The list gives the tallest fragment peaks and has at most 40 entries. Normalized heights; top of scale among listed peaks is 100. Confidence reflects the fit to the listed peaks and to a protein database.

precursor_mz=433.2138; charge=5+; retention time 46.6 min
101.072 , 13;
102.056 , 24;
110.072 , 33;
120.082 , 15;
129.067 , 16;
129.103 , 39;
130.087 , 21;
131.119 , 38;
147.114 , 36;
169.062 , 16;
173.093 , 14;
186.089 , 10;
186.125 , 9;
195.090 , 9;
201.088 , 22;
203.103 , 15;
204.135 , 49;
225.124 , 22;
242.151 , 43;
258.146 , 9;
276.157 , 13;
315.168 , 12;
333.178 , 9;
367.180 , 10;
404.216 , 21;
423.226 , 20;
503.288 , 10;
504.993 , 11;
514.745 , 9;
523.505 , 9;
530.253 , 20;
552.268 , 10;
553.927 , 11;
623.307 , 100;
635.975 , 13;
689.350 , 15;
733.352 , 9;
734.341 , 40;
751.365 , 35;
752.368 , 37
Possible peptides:
  AGQGHDVLRADSHEGEVAEGK (90%)
Mods: none
Monoisotopic mass: 2161.0148 Da
Mass error: +8.2 ppm
Share of listed intensity explained: 39%
Bonds covered: 8 of 20
Precursor neutral mass: 2161.033 Da
Order taken from the database: A1-G2, G4-E14, G15-E16
Peak annotations: 101.072 is a(2) | 102.056 is imm. E | 110.072 is imm. H | 129.067 is b(2) | 129.103 is y(1)-H2O | 130.087 is y(1)-NH3 | 147.114 is y(1) | 186.125 is y(2)-H2O | 204.135 is y(2) | 315.168 is y(3)-H2O | 333.178 is y(3) | 404.216 is y(4) | 503.288 is y(5) | 552.268 is b(11)-NH3++ | 553.927 is b(16)+++ | 635.975 is y(18)+++ | 689.350 is y(7)

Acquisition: Taxon: Homo sapiens. Conditions of this sample: material: colorectal tissue, microdissected cells (FFPE); clinical group: adenoma. Digestion was done with trypsin. The fragments were produced by HCD.